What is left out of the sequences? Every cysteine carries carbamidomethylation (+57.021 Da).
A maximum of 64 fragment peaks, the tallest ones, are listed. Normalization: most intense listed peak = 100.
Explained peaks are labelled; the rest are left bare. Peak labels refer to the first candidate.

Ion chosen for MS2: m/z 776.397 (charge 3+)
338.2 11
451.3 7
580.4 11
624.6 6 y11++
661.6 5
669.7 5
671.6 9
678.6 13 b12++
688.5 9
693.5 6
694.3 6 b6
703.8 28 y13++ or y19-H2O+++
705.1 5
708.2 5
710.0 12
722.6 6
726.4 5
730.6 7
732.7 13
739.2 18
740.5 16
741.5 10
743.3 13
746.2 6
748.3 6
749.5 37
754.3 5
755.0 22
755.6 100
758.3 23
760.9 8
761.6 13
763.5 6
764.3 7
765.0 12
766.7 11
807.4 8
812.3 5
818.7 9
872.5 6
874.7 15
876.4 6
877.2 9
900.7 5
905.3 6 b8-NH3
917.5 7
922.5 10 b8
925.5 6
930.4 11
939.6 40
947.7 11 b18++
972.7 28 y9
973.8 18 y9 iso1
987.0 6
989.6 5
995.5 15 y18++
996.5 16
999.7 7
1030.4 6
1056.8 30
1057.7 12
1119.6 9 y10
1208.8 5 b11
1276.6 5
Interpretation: (carb)-ASHLELNNGTKM(ox)PTLGLGTWK - toss-up, 55%
Precursor neutral mass: 2326.169 Da

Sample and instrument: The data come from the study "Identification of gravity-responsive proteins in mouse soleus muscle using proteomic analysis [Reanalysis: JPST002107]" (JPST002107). Species of origin: Mus musculus. Proteins were proteolysed with trypsin. Peptides were fragmented with CID and the spectra were recorded on LTQ Orbitrap Elite. Fragments were measured at unit resolution, so match them within 0.5 m/z.